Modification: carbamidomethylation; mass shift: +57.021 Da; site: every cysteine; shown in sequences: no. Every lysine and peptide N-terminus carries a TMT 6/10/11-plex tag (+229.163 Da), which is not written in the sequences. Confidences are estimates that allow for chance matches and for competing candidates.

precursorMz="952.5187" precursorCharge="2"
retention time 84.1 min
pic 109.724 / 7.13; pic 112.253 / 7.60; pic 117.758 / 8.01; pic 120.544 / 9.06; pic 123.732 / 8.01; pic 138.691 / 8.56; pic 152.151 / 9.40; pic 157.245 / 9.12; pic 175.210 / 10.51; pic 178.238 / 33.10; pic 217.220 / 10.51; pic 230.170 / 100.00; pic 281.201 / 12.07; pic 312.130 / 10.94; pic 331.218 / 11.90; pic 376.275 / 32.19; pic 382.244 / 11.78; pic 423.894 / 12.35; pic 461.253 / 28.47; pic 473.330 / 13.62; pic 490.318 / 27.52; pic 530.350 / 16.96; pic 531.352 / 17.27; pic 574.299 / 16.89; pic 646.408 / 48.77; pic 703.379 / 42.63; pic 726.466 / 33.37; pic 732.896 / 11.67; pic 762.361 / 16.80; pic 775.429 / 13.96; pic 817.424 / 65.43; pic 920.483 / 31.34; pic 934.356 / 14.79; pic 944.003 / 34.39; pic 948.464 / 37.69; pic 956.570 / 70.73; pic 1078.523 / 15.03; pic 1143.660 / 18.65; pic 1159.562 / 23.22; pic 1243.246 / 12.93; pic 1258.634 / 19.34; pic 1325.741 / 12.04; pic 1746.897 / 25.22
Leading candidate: SGSLENMPNVGVNK 0.99
Calculated monoisotopic mass: 1903.0239 Da
Mass error: -0.5 ppm
Share of listed intensity explained: 54%
Bonds covered: 8 of 13
Residues whose order the peaks leave open: S1-S3, L4-E5, P8-N9, G11-V12
Marked peaks:
| m/z | ion |
|---|---|
| 230.170 | intact tag |
| 376.275 | y1 |
| 461.253 | b3 |
| 490.318 | y2 |
| 646.408 | y4 |
| 703.379 | b5 |
| 817.424 | b6 |
| 944.003 | p-NH3++ |
| 948.464 | b7 |
| 956.570 | y7 |
| 1159.562 | b9 |
| 1258.634 | b10 |

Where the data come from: The sample material stems from Felis catus. Enzyme used for proteolysis: trypsin. The data come from Orbitrap Fusion Lumos.